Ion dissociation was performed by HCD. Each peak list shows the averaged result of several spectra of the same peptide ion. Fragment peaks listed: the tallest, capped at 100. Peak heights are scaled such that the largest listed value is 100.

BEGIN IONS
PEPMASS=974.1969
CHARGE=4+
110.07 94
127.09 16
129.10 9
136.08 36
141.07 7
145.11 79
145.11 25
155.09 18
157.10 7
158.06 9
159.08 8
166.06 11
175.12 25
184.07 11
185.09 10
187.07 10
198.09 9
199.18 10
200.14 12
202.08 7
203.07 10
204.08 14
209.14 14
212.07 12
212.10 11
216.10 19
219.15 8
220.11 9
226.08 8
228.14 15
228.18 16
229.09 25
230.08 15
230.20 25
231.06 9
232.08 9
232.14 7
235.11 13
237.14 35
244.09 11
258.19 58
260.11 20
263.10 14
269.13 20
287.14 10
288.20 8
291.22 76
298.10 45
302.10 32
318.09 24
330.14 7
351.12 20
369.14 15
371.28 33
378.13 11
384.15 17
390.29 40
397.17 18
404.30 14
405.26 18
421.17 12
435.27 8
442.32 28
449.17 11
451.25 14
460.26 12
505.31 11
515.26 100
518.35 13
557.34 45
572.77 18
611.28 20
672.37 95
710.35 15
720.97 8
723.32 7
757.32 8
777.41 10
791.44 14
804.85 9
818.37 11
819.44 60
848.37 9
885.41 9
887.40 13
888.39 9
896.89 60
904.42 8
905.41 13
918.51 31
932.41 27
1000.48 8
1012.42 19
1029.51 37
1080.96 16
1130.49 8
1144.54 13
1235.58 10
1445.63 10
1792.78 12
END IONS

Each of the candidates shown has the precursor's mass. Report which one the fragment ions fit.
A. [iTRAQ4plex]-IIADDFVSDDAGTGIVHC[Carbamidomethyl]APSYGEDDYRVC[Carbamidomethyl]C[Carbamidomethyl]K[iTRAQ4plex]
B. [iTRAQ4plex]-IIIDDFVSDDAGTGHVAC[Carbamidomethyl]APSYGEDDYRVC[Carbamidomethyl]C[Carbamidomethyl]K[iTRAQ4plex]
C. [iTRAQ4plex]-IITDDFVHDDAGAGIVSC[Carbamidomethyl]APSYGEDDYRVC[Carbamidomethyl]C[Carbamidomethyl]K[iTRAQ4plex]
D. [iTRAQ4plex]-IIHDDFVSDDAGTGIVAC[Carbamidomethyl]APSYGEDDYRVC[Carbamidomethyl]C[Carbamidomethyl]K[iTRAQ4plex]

The peptide is [iTRAQ4plex]-IIADDFVSDDAGTGIVHC[Carbamidomethyl]APSYGEDDYRVC[Carbamidomethyl]C[Carbamidomethyl]K[iTRAQ4plex] (A). b and y ions matched to peaks: 26 for A, 18 for B, 18 for C and 18 for D.

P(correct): 0.99
Annotation:
291.22,y1
451.25,y2
611.28,y3
710.35,y4
1029.51,y6
515.26,y6++
1144.54,y7
572.77,y7++
1445.63,y10
723.32,y10++
804.85,y11++
848.37,y12++
1792.78,y13
896.89,y13++
932.41,y14++
1012.42,y15++
1080.96,y16++
720.97,y16+++
1130.49,y17++
258.19,b1
371.28,b2
442.32,b3
557.34,b4
672.37,b5
819.44,b6
918.51,b7
888.39,y13-NH3++
230.20,a1
791.44,a6
141.07,GT-H2O internal
157.10,PS-CO internal
159.08,GT internal
185.09,PS internal
187.07,AD internal
198.09,GTG-H2O internal
203.07,SD internal
204.08,C[Carbamidomethyl]A-CO internal
209.14,VH-CO internal
216.10,GTG internal
231.06,DD internal
232.08,C[Carbamidomethyl]A internal
235.11,DF-CO internal
237.14,VH internal
244.09,DAG internal
263.10,DF internal
287.14,AGTG internal
298.10,HC[Carbamidomethyl] internal
302.10,ADD internal
318.09,SDD internal
369.14,HC[Carbamidomethyl]A internal
378.13,DDF internal
397.17,VHC[Carbamidomethyl] internal
449.17,ADDF internal
110.07,imm(H)
136.08,imm(Y)
145.11,tag ion